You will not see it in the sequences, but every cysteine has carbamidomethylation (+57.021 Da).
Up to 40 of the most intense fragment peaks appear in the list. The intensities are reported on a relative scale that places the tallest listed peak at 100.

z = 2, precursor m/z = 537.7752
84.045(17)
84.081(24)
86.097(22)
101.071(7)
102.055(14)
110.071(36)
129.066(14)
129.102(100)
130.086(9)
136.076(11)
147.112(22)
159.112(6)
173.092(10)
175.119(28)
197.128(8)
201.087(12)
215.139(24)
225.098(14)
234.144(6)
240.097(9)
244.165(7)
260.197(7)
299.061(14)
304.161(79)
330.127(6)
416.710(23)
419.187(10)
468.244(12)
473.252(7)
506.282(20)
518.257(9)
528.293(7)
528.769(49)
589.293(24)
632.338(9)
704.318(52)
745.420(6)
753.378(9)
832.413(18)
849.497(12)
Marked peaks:
84.045,immonium E-H2O
84.081,immonium K-NH3
86.097,immonium L/I
102.055,a1
175.119,y1
215.139,a2
304.161,y2
416.710,y7++
419.187,y3
468.244,b4-H2O
473.252,y8++
518.257,y4
528.769,p-H2O++
589.293,y5
704.318,y6
753.378,b7-H2O
832.413,y7
Candidate: ELKDAVDER (confidence 0.99)
PTMs: none | Elemental formula: C44H75N13O18 | Calculated mass: 1073.5353 Da | Precursor mass error: +0.5 ppm | Share of listed intensity explained: 54% | Cleavages seen: 8 of 8 | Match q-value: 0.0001 | Stretches of unproven order: none

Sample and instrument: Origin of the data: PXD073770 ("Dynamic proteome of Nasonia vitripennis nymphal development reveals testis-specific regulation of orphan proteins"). Species of origin: Nasonia vitripennis. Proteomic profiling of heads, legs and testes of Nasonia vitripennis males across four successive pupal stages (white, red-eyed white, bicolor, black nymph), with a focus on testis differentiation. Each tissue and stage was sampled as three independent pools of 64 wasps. enzyme=trypsin. For these measurements the instrument was Q Exactive HF.